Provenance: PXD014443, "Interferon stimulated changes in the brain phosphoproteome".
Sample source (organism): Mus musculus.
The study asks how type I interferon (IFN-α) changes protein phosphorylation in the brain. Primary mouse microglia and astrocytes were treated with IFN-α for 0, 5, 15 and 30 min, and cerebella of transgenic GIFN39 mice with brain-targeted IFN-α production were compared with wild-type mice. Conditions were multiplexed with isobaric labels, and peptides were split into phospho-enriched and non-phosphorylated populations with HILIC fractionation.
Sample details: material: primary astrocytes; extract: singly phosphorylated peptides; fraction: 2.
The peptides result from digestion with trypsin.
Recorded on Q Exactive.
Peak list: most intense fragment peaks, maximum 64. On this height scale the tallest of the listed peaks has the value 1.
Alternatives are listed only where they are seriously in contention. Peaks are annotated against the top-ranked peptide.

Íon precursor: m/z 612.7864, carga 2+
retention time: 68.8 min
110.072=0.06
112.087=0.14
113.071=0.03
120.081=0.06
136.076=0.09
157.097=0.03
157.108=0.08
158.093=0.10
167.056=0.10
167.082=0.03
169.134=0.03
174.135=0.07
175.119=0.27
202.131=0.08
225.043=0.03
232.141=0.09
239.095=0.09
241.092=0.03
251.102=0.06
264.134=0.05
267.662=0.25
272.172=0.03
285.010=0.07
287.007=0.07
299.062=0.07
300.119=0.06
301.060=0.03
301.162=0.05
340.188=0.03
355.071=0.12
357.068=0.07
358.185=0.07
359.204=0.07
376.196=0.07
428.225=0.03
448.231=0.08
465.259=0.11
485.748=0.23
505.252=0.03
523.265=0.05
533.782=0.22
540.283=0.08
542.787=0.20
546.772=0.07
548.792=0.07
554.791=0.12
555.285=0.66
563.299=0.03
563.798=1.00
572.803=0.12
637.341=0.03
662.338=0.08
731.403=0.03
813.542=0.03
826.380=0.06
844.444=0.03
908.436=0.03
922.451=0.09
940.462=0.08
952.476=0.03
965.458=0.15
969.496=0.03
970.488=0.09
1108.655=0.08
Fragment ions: y1 +R 175.119, y2 +G 232.141, b1 +(+144.10)-G 202.131, b3 +SS 376.196, b4 +F 523.265, b5^2 +R 340.188, y1-H2O 157.108, y1-NH3 158.093, y3-H3PO4 301.162, y4-H3PO4 448.231, b3-H2O 358.185, b4-H2O 505.252, b5-NH3 662.338, b8-H3PO4 952.476, a1 174.135, prec-H3PO4^2 563.798, immonium R-NH3 112.087, immonium F 120.081
Putative peptide: (+144.10)-GSSFRFS(+79.97)GR (confidence 0.99)
Mods: an iTRAQ 4-plex tag on the N-terminus and phosphorylation on S7
Elemental formula: C47[13C]3H78N16[15N]O17P
Monoisotopic mass: 1223.5570 Da
Mass error: +1.0 ppm
Backbone bonds with an ion: 6 of 8
Protein: FERM, ARHGEF and pleckstrin domain-containing protein 1 (Farp1, F8VPU2)
Position in protein: 334-342
Protein's organism: Mus musculus
Stretches of unproven order: F6-S7